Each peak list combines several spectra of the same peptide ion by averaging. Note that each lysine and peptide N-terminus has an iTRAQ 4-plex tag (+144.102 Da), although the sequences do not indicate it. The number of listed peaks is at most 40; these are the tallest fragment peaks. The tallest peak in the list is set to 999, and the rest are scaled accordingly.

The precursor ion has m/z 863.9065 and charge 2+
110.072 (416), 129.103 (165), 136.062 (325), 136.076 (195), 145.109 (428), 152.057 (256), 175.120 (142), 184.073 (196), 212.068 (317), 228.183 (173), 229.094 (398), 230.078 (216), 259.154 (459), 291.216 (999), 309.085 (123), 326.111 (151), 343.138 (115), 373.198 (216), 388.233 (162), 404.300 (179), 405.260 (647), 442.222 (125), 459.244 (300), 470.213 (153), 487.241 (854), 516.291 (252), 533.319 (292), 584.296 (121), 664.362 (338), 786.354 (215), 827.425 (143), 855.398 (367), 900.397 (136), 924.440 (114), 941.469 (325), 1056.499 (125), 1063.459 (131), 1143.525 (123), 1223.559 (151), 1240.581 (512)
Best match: NNNPSDNYMQNK
Estimated confidence: 0.99
Modified residues: only the fixed ones | Elemental formula: C65[13C]6H111N21[15N]2O25S | Calculated mass: 1725.7984 Da | Explained intensity: 76%
Fragment annotation: 291.216: y1, 487.241: b3, 405.260: y2, 1240.581: y9, 259.154: b1, 145.109: cleaved tag, 229.094: internal-NN, 855.398: parent-17^2, 664.362: y4, 941.469: y6, 459.244: a3, 533.319: y3, 516.291: y3-17, 373.198: b2, 230.078: internal-DN, 786.354: b6, 136.076: imm Y, 388.233: y2-17, 470.213: b3-17, 1223.559: y9-17, 827.425: y5, 900.397: b7, 1063.459: b8, 1056.499: y7, 1143.525: y8, 584.296: b4, 924.440: y6-17

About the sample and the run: Sample species: Plasmodium falciparum. The spectra were recorded with HCD fragmentation.